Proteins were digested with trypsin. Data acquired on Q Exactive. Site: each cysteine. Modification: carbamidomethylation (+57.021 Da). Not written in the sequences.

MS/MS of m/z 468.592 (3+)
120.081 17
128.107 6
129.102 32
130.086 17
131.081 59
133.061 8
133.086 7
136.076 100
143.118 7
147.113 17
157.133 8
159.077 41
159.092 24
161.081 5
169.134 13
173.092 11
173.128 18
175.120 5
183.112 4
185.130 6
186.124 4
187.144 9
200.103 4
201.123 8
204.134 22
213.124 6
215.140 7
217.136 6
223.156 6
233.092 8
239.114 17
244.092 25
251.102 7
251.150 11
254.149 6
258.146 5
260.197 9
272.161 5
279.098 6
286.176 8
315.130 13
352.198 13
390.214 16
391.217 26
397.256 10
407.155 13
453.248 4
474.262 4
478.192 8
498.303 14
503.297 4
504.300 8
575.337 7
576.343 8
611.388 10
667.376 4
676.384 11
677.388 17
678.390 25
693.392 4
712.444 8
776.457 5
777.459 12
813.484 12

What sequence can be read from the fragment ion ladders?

The precursor at m/z 468.592 with charge 3+ has a neutral mass of 1402.754 Da.

y series, read from the C-terminus, beginning at water plus a proton (19.018):
y1 147.113: +128.095 = K
y2 260.197: +113.084 = L/I
y3 397.256: +137.059 = H
y4 498.303: +101.047 = T
y5 611.388: +113.085 = L/I
y7 813.484: +202.096 = a gap, perhaps A + M, or T + T
Delta (MH+ - last y): 590.28 = unidentified residues

Reading from the N-terminal end, the b series starts at a proton (1.007):
b2 279.098: +278.091 = a gap, perhaps D + Y, or F + M, or M + M(+15.99)
b3 407.155: +128.057 = Q
b4 478.192: +71.037 = A

Given the precursor mass, the b ion at 478.192 and the y ion at 813.484 break bonds that are 113.09 apart: L/I

These singly charged ions give only part of the sequence: [gap 278.091]QAL[gap 202.096]LTHLK. L is written for L/I.

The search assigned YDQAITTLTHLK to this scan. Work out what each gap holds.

The gap of 278.091 is YD, calculated 278.090.
The gap of 202.096 is TT, calculated 202.095.
Whole peptide: calculated 1402.746 Da, measured 1402.754.

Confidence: highly likely
Peak assignments:
y1+ +K 147.11
y2+ +L 260.20
y3+ +H 397.26
y4+ +T 498.30
y5+ +L 611.39
y7+ +TT 813.48
b2+ +YD 279.10
b3+ +Q 407.16
b4+ +A 478.19
y1-H2O+ 129.10
y1-NH3+ 130.09
a2+ 251.10
AIT internal 286.18
DQA internal 315.13
LTH internal 352.20
TLTH internal 453.25
Y immonium 136.08